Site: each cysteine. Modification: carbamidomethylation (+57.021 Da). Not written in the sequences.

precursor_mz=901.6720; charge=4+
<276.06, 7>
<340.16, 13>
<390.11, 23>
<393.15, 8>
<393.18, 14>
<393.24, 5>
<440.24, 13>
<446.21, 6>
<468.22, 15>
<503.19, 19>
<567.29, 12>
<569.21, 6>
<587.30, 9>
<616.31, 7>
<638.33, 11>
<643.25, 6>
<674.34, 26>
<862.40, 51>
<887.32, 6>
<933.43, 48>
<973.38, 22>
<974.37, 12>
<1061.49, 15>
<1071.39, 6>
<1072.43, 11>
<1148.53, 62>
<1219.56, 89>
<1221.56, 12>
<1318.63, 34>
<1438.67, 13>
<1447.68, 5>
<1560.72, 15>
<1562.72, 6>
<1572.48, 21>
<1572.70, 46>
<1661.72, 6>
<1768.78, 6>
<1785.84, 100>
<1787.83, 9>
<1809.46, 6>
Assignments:
440.24,y4
587.30,y5
674.34,y6
862.40,y8
933.43,y9
1061.49,y10
1148.53,y11
1219.56,y12
1318.63,y13
1560.72,y15
1785.84,y17
276.06,b2
390.11,b3
503.19,b4
643.25,b6-H2O
887.32,b9-NH3
973.38,b10-H2O
1072.43,b11-H2O
340.16,internal-PQN
446.21,internal-GLQM[Oxidation]
468.22,internal-PQNQ
567.29,internal-PQNQV
638.33,internal-PQNQVA
Ranked matches:
1. CDNLSADGASVIGLQM[Oxidation]GLPQNQVASQAGMSFGAHR (prob. 0.90)
Modified residues: oxidation on M16; Chemical formula: C148H239N47O52S3; Calculated mass: 3602.6664 Da; Matched intensity: 76%; Bonds covered: 14 of 34

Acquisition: The origin of the sample is Schistosoma mansoni. Conditions of this sample: material: esophageal fragment; time: adult, 45 days after mouse infection. Protease for the digest: trypsin.